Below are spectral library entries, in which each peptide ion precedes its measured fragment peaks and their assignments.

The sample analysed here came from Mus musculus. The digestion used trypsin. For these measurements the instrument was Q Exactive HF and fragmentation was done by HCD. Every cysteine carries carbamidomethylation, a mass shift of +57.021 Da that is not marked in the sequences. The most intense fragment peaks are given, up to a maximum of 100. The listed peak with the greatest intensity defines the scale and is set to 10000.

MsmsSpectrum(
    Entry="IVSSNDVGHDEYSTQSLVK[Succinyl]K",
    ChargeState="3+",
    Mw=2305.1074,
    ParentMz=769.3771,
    msms=[(101.071, 236, "imm Q"), (107.967, 311), (110.071, 870, "imm H"), (120.081, 417), (129.065, 123), (129.102, 986, "y1-H2O"), (130.086, 417, "y1-NH3"), (136.076, 814, "imm Y"), (139.479, 105), (145.689, 103), (147.113, 849, "y1"), (158.092, 123), (168.101, 440), (171.076, 101), (175.119, 179), (184.096, 2374), (185.165, 10000, "a2"), (187.108, 195, "int VS"), (195.088, 190, "int GH"), (198.088, 171), (201.123, 376, "int SL"), (213.159, 2969, "b2"), (217.858, 114), (224.164, 118), (226.120, 135), (229.118, 187), (230.078, 172, "int ND"), (230.114, 111, "int TQ"), (251.149, 127), (253.093, 307, "int HD"), (256.126, 114), (260.193, 119), (270.145, 126), (275.208, 604), (282.180, 131, "b3-H2O"), (299.134, 130), (300.191, 499, "b3"), (304.658, 110), (304.693, 432), (317.110, 258, "int SND"), (328.186, 265, "int VK[Succinyl]"), (357.213, 552, "y2-H2O"), (374.278, 125), (375.223, 3154, "y2"), (404.138, 740, "int SSND"), (456.521, 117), (458.185, 140), (474.292, 958, "y3"), (475.216, 223), (485.201, 132), (503.210, 232), (587.374, 180, "y4"), (616.716, 106), (669.302, 131), (674.407, 782, "y5"), (692.094, 198), (697.288, 260), (698.282, 129), (754.304, 204), (777.398, 436), (796.378, 267, "y13++"), (812.317, 310), (846.419, 164), (903.472, 126), (941.355, 239), (942.373, 195), (960.430, 125), (990.543, 366, "y8"), (997.466, 241), (1005.921, 136), (1039.992, 212), (1047.484, 953, "y18++"), (1097.522, 137), (1104.416, 182), (1153.557, 161, "precursor++"), (1282.646, 168, "y10"), (1397.664, 273, "y11"), (1398.647, 184), (1421.620, 132), (1592.739, 153), (1804.445, 137)]
)
Assignment confidence: 99%

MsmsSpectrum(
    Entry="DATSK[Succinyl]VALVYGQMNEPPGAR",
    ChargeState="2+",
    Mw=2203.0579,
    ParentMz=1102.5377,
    msms=[(107.967, 166), (120.081, 236), (129.102, 326), (135.501, 166), (136.076, 220, "imm Y"), (138.054, 153), (168.101, 159), (175.119, 1108, "y1"), (184.097, 3472), (187.071, 334, "b2"), (201.123, 598), (246.157, 216, "y2"), (265.117, 197), (270.107, 262, "b3-H2O"), (270.144, 170), (280.129, 383), (284.196, 187, "int VAL"), (288.118, 782, "b3"), (298.139, 1015, "int SK[Succinyl]-H2O"), (300.192, 308, "int K[Succinyl]V-CO"), (303.176, 245, "y3"), (304.687, 179), (316.150, 1042, "int SK[Succinyl]"), (328.188, 376, "int K[Succinyl]V"), (339.130, 282), (340.197, 150), (341.182, 257), (357.137, 357, "b4-H2O"), (369.175, 237), (374.166, 411), (381.173, 254, "int EPPG"), (383.201, 176, "y4-NH3"), (392.178, 488), (397.208, 654, "int SK[Succinyl]V-H2O"), (399.176, 452), (399.230, 178), (400.231, 834, "y4"), (413.162, 242), (415.222, 662, "int SK[Succinyl]V"), (417.196, 424, "int TSK[Succinyl]"), (437.250, 407), (443.211, 150), (452.213, 153), (468.245, 477), (470.219, 381), (472.240, 147), (479.273, 303), (480.256, 1137, "y5-NH3"), (484.201, 258), (486.257, 401, "int SK[Succinyl]VA"), (488.239, 186), (497.282, 10000, "y5"), (516.265, 256, "int TSK[Succinyl]V"), (549.232, 146), (550.220, 147), (562.280, 172), (567.240, 1268), (568.234, 285), (569.295, 334), (581.325, 278), (583.276, 203), (585.249, 1375, "b5-H2O"), (587.305, 349), (599.337, 149), (601.284, 151), (603.261, 881, "b5"), (626.325, 511, "y6"), (638.285, 156), (639.300, 164), (640.329, 256), (656.289, 273), (658.332, 147, "b12-H2O++"), (666.308, 548), (674.312, 184), (684.319, 1054, "b6-H2O"), (686.339, 214), (702.329, 662, "b6"), (723.287, 164), (737.346, 343), (740.369, 576, "y7"), (755.355, 845, "b7-H2O"), (769.374, 166), (773.367, 1035, "b7"), (787.387, 202), (850.427, 181), (868.439, 532, "b8-H2O"), (871.406, 806, "y8"), (886.455, 705, "b8"), (967.510, 276, "b9-H2O"), (985.525, 307, "b9"), (999.465, 562, "y9"), (1000.482, 285), (1056.487, 2751, "y10"), (1202.531, 272, "y11-NH3"), (1219.551, 4661, "y11"), (1318.619, 2084, "y12"), (1431.701, 1200, "y13"), (1502.741, 1787, "y14"), (1504.723, 328), (1601.809, 618, "y15")]
)
Assignment confidence: 99%

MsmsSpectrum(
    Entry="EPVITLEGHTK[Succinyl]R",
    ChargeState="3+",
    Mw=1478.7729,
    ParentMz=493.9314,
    msms=[(101.071, 887), (102.055, 1364, "a1"), (110.071, 4937, "imm H"), (116.071, 571), (120.081, 3064), (129.102, 4031), (130.065, 571), (130.086, 1842), (136.076, 2603), (137.060, 5151), (142.122, 679), (143.118, 1342), (147.113, 2227), (149.024, 485), (155.070, 2253), (159.092, 532), (168.101, 651), (169.133, 1516), (173.129, 635), (175.118, 3738, "y1"), (181.097, 4163), (183.113, 514), (183.149, 4680), (184.097, 4758), (184.114, 695), (185.164, 5708), (187.144, 10000), (195.088, 694), (197.127, 1951), (199.107, 847, "a2"), (199.179, 493), (201.123, 1427), (209.092, 4868, "b2-H2O"), (211.109, 465), (211.144, 3518), (213.160, 1907), (215.139, 4949), (217.135, 528), (223.064, 771), (229.117, 508), (235.118, 465), (243.134, 648), (244.165, 1103), (258.787, 446), (261.156, 721), (280.165, 1986), (300.157, 476, "int LEG"), (303.214, 478), (304.684, 1274), (310.211, 1091, "int PVI"), (314.207, 1261, "int VIT"), (317.154, 438), (324.156, 538), (340.675, 486, "y5-H2O++"), (349.682, 1561, "y5++"), (355.191, 565), (359.027, 637), (361.025, 732), (362.174, 1052), (371.175, 1249), (384.539, 619), (393.248, 1008), (396.192, 528), (403.227, 1163, "y2"), (405.195, 1377, "y6-H2O++"), (414.204, 1609, "y6++"), (421.699, 478), (439.179, 573), (448.206, 805), (455.235, 1400), (459.118, 1705), (470.748, 2180, "y7++"), (471.260, 1749), (486.265, 608, "y3-H2O"), (504.277, 1705, "y3"), (512.264, 1260, "y8-H2O++"), (516.305, 516), (521.267, 3694, "y8++"), (527.794, 488), (568.315, 916), (576.303, 1119), (577.811, 1375, "y9++"), (598.346, 511), (641.336, 891, "y4"), (656.407, 639), (698.359, 3562, "y5"), (718.372, 449), (727.387, 525), (741.346, 1407), (800.276, 1028), (827.401, 4014, "y6"), (828.393, 955), (842.391, 610), (873.342, 872), (940.491, 1151, "y7"), (941.476, 1105), (964.435, 666), (1041.519, 995, "y8"), (1042.540, 516), (1054.537, 735)]
)
Assignment confidence: 99%

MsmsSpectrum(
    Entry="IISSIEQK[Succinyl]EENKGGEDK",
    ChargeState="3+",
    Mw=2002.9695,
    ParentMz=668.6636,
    msms=[(101.071, 483, "imm Q"), (102.055, 225, "imm E"), (110.072, 908), (120.081, 1603), (129.065, 216), (129.102, 1247, "y1-H2O"), (130.049, 231), (130.086, 612, "y1-NH3"), (136.075, 354), (147.076, 545), (147.113, 1185, "y1"), (149.044, 639), (156.075, 200), (166.053, 1884), (171.111, 227), (173.091, 471), (173.128, 647), (175.070, 388), (175.118, 408), (181.098, 585), (183.112, 239), (184.096, 1833), (199.107, 350), (199.158, 224), (199.180, 10000, "a2"), (199.202, 227), (201.124, 663), (213.087, 199), (215.138, 246), (216.096, 194, "y4-NH3++"), (217.029, 1542), (221.083, 402), (225.042, 883), (226.043, 287), (226.118, 204), (227.175, 2195, "b2"), (237.090, 926), (239.095, 853), (243.133, 451), (244.128, 293, "y2-H2O"), (245.111, 206, "y2-NH3"), (252.133, 352), (262.140, 1489, "y2"), (270.144, 1970, "int ISS-H2O"), (285.008, 656), (286.007, 250), (288.153, 572, "int ISS"), (299.061, 448), (304.669, 233), (304.707, 221), (307.214, 266), (314.206, 363, "b3"), (341.018, 607), (342.017, 528), (343.159, 285), (343.994, 198), (348.121, 310), (355.069, 984), (357.065, 323), (359.028, 3611), (361.026, 1394), (371.189, 421, "int IEQ"), (383.226, 274, "b4-H2O"), (417.195, 629, "int SSIE"), (429.086, 392), (430.089, 660), (431.083, 340), (435.190, 917), (448.201, 497, "y4"), (462.280, 340), (468.208, 386, "int EQK[Succinyl]-H2O"), (469.197, 225), (486.221, 268, "int EQK[Succinyl]"), (505.227, 1177, "y5"), (545.255, 200), (617.282, 311, "y10++"), (633.316, 357, "y6"), (672.303, 233, "y11-H2O++"), (672.795, 311, "y11-NH3++"), (728.341, 222), (729.322, 244), (736.829, 573, "y12-H2O++"), (745.831, 407, "y12++"), (746.329, 419, "y12++ isotope"), (747.370, 614, "y7"), (748.353, 211), (792.387, 216), (802.368, 442, "y13++"), (839.390, 553), (845.876, 356, "y14++"), (846.389, 241), (859.359, 207), (876.402, 575, "y8"), (880.902, 294, "y15-NH3++"), (889.409, 1836, "y15++"), (890.398, 474), (987.436, 260, "y9-H2O"), (1005.446, 843, "y9"), (1233.542, 481, "y10"), (1234.561, 295)]
)
Assignment confidence: 99%

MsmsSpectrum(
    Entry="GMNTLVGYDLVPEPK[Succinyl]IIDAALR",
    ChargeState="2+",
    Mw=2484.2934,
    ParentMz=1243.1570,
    msms=[(101.071, 1067), (102.056, 482, "imm E"), (103.055, 415), (104.053, 707, "imm M"), (110.072, 4297), (120.081, 4055), (129.066, 426), (129.103, 4973), (136.076, 3921, "imm Y"), (140.118, 479), (146.966, 396), (158.093, 394, "y1-NH3"), (167.082, 827), (167.118, 980), (170.092, 858), (171.077, 437), (175.119, 1667, "y1"), (183.113, 658), (184.109, 446), (185.092, 455), (185.165, 481, "int LV-CO"), (188.103, 455, "int NT-CO"), (189.070, 597, "b2"), (197.129, 540, "int VP"), (198.088, 1420, "int NT-H2O"), (200.105, 401), (200.140, 1300), (212.103, 2238), (213.160, 455, "int LV"), (215.139, 1088, "int TL"), (216.098, 2109, "int NT"), (223.156, 1035), (226.119, 428), (226.155, 1010), (228.135, 1520), (232.141, 847), (240.098, 430), (246.091, 508, "int MN"), (251.151, 1215), (265.119, 428), (283.144, 888), (288.204, 436, "y2"), (292.130, 430), (293.112, 1113), (295.141, 405), (303.112, 941, "b3"), (311.138, 554), (311.173, 775, "int NTL-H2O"), (325.188, 641), (329.183, 1021, "int NTL"), (336.120, 594, "int GYD"), (359.144, 473), (359.240, 548, "y3"), (364.235, 490), (367.199, 584), (369.176, 408), (371.177, 566), (386.151, 2078, "b4-H2O"), (386.205, 615), (404.160, 2388, "b4"), (430.278, 6875, "y4"), (435.186, 572, "int VGYD"), (439.264, 448), (440.191, 760), (449.197, 520), (454.213, 876), (458.203, 420), (466.270, 591), (468.252, 427), (471.242, 936), (472.223, 1100), (482.204, 477), (485.284, 611), (489.250, 1389, "a5"), (499.233, 2537, "b5-H2O"), (500.225, 949, "b5-NH3"), (503.243, 520), (517.245, 1771, "b5"), (520.278, 511), (523.292, 483), (545.306, 980, "y5"), (548.273, 1151), (553.279, 724), (571.318, 1888), (598.304, 1962, "b6-H2O"), (599.289, 1615, "b6-NH3"), (616.315, 1292, "b6"), (655.323, 526, "b7-H2O"), (656.316, 567, "b7-NH3"), (658.393, 952, "y6"), (818.385, 450, "b8-H2O"), (819.379, 569, "b8-NH3"), (1047.494, 512, "b10-NH3"), (1096.639, 2469, "y9"), (1222.719, 1339), (1322.735, 10000, "y11"), (1421.793, 1354, "y12"), (1534.878, 664, "y13"), (1649.906, 683, "y14"), (1870.008, 925, "y16")]
)
Assignment confidence: 99%

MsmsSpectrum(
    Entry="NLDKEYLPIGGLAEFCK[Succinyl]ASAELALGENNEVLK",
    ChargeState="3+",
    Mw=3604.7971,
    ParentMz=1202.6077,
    msms=[(101.072, 1510), (110.072, 6230), (120.081, 6411, "imm F"), (129.103, 10000, "y1-H2O"), (130.087, 1753, "y1-NH3"), (136.076, 5884, "imm Y"), (140.118, 721), (147.113, 3430, "y1"), (159.077, 989, "int AS"), (167.082, 1050), (167.118, 941), (170.093, 1382), (183.113, 1534), (183.150, 3433, "int LP-CO"), (184.097, 5620), (185.129, 792, "int LA"), (186.088, 696), (198.088, 704), (200.140, 4749, "a2"), (201.087, 1715, "int AE"), (211.108, 1095, "b2-NH3"), (211.144, 1704, "int LP"), (212.103, 3687), (215.139, 1091, "int EL-CO"), (216.098, 844, "int EN-CO"), (218.096, 730), (223.156, 1727), (226.119, 1138), (226.155, 1293), (228.135, 6377, "b2"), (232.141, 1346), (242.187, 778, "y2-H2O"), (243.136, 704, "int EL"), (244.094, 927, "int EN"), (244.130, 1553, "int DK"), (251.151, 2147), (260.197, 4094, "y2"), (265.119, 802, "int EY-CO"), (268.166, 1175, "int PIG"), (283.144, 1376), (288.118, 799, "int SAE"), (292.129, 739), (293.113, 2495, "int EY"), (299.172, 1044, "int GGLA"), (300.155, 905, "int K[Succinyl]A"), (311.139, 776), (313.151, 715), (314.176, 1035), (325.188, 3384, "int PIGG"), (341.220, 786, "int IGGL"), (343.162, 2129, "b3"), (358.135, 1137, "int ENN"), (359.157, 851, "int ASAE"), (359.266, 2377, "y3"), (364.235, 862), (369.180, 685), (389.148, 1349, "int CK[Succinyl]"), (406.198, 1329, "int EYL"), (410.277, 1748), (428.215, 742), (438.275, 1863, "int PIGGL"), (440.172, 761), (454.235, 837, "b4-NH3"), (457.202, 782, "int NNEV"), (460.186, 1577, "int CK[Succinyl]A"), (471.259, 923, "b4"), (472.245, 939), (481.316, 735), (488.310, 1383, "y4"), (509.311, 1841, "int PIGGLA"), (534.294, 2479, "int KEYL"), (536.222, 1499, "int FCK[Succinyl]"), (544.200, 890), (571.323, 2534), (582.294, 1240, "b5-H2O"), (583.286, 798), (600.302, 2322, "b5"), (600.817, 678, "b11++"), (602.356, 1351, "y5"), (638.355, 2537), (649.322, 2505), (716.397, 2510, "y6"), (756.354, 804), (762.408, 862), (763.366, 2783, "b6"), (772.389, 817), (785.422, 1096), (845.438, 1460, "y7"), (848.453, 1213, "a7"), (859.436, 1017), (876.450, 5840, "b7"), (902.460, 9297, "y8"), (1015.545, 4172, "y9"), (1086.582, 5073, "b9"), (1199.666, 2037, "y11"), (1200.651, 1560), (1328.710, 1433, "y12"), (1399.747, 1028, "y13"), (1486.781, 1514, "y14"), (1557.809, 908, "y15")]
)
Assignment confidence: 99%